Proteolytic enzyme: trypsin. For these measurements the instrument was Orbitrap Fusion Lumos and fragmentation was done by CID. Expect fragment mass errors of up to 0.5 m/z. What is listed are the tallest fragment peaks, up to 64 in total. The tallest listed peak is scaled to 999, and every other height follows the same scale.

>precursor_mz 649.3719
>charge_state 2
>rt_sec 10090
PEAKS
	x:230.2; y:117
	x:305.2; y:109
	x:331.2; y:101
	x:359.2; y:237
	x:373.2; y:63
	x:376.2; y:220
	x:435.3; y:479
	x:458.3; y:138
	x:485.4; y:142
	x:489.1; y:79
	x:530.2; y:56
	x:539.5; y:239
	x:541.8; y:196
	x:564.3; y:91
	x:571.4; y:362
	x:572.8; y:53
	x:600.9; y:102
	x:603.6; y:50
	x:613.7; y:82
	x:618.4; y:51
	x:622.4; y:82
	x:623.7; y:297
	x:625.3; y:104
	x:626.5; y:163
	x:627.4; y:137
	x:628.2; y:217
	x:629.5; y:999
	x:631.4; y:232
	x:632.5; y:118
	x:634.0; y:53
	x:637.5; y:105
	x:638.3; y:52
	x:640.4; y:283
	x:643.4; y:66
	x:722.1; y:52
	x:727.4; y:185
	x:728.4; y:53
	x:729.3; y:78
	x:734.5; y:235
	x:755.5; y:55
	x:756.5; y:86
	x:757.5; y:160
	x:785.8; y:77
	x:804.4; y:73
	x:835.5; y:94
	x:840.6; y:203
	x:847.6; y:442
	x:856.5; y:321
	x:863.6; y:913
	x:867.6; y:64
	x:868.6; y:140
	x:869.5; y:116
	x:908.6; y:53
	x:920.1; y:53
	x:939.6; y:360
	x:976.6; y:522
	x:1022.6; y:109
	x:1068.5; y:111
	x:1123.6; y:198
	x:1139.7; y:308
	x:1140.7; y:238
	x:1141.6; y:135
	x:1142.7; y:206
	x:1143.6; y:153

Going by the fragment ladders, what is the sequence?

The precursor sits at m/z 649.3719 with charge 2+, so the neutral mass is 1296.729 Da.

y series read C-terminus first; origin at water plus a proton (19.018):
y? 435.3: +416.3 = an unread stretch
y? 564.3: +129.0 = E
y? 727.4: +163.1 = Y
y? 840.6: +113.2 = L/I
y? 939.6: +99.0 = V
Difference between MH+ and the last y ion: 358.1 = E with the terminal +229.16

Here is the b series, read from the N-terminus and starting from a proton (1.007):
b1 359.2: +358.2 = E with the terminal +229.16
b2 458.3: +99.1 = V
b3 571.4: +113.1 = L/I
b4 734.5: +163.1 = Y
b5 863.6: +129.1 = E
b6 976.6: +113.0 = L/I
b7 1123.6: +147.0 = F
What is left from the last b ion to MH+ less water: 156.1 = R

We match the spectrum to (tmt)-EVLYEIFR, calculated mass 1296.728 Da. The masses do not tell L from I, so that choice is not read from the ladders.

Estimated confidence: 99%
Peak annotations: {"y2-NH3": 305.2, "a1": 331.2, "b1": 359.2, "y3": 435.3, "b2": 458.3, "y4": 564.3, "b3": 571.4, "parent-H2O²⁺": 640.4, "y5": 727.4, "y5 13C": 728.4, "b4": 734.5, "a5": 835.5, "y6": 840.6, "b5": 863.6, "y7": 939.6, "b6": 976.6, "b7": 1123.6}